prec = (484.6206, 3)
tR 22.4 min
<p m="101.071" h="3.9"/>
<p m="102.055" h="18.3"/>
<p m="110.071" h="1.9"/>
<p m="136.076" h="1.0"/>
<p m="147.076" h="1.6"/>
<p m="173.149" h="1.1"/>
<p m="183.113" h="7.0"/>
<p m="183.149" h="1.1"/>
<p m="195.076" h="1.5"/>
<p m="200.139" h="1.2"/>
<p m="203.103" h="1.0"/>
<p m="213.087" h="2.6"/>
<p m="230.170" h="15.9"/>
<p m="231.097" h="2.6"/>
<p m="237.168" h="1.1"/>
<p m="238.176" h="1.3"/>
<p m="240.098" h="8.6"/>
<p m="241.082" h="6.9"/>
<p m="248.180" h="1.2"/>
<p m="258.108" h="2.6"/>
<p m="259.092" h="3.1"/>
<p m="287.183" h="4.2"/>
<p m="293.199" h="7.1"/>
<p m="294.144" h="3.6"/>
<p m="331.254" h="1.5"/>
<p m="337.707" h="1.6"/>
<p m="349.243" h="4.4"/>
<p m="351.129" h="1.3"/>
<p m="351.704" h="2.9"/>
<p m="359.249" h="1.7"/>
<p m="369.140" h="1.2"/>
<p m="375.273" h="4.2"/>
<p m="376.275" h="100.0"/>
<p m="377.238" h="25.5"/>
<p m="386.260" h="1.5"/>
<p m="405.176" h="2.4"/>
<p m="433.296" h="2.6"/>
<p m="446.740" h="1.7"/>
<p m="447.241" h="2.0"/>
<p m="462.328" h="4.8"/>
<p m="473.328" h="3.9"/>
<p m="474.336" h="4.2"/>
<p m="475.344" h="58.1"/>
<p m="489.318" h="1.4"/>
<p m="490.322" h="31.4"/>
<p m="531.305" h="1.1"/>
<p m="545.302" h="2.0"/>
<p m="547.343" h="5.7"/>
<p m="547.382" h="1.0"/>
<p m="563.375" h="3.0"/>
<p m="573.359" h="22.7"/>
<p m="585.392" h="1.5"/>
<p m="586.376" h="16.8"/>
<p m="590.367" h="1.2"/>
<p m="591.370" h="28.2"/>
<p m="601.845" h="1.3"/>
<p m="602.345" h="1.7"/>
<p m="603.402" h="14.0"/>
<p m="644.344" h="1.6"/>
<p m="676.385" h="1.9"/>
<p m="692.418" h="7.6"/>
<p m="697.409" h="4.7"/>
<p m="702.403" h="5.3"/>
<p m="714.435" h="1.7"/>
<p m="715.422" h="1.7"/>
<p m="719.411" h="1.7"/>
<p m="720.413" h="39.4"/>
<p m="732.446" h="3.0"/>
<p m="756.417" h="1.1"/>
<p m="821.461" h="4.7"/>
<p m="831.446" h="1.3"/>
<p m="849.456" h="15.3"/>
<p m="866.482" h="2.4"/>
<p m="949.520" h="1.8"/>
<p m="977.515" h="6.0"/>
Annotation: imm Q = 101.071; imm E = 102.055; internal TE-CO = 203.103; internal TE-H2O = 213.087; tag ion = 230.170; internal TE = 231.097; y2^2+ = 238.176; internal EQ-H2O = 240.098; internal EE-H2O = 241.082; internal EQ = 258.108; internal EE = 259.092; a1 = 349.243; y1-NH3 = 359.249; y1 = 376.275; b1 = 377.238; a2 = 462.328; y2 = 475.344; b2 = 490.322; a3 = 563.375; b3-H2O = 573.359; y3-H2O = 585.392; y3-NH3 = 586.376; b3 = 591.370; y3 = 603.402; a4 = 692.418; b4-H2O = 702.403; y4-H2O = 714.435; y4-NH3 = 715.422; b4 = 720.413; y4 = 732.446; a5 = 821.461; b5-H2O = 831.446; b5 = 849.456; a6 = 949.520; b6 = 977.515
Putative IDs:
1) [+229.1629]-FLTEEQVK[+229.1629]	secure
Molecular formula: C61[13C]8H112N12[15N]2O19
Theoretical neutral mass: 1450.8437 Da
Precursor error: -2.6 ppm
Cleavages seen: 7 of 7
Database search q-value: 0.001
Protein: Fructose-1,6-bisphosphatase (CTHT_0042460, G0SAJ0)
Precursor neutral mass: 1450.840 Da
Residues whose order the peaks leave open: none

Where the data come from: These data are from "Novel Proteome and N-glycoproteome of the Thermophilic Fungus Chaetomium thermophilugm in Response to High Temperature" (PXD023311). The sample material stems from Thermochaetoides thermophila. Sample conditions: strain: CGMCC 3.17990; material: mycelium; medium: CCM medium; time: 3 days growth; temperature: 30, 50 and 55 °C mixed in one TMT set; fraction: 16. The protease here was trypsin. The spectra come from Q Exactive Plus, and fragmentation was by HCD.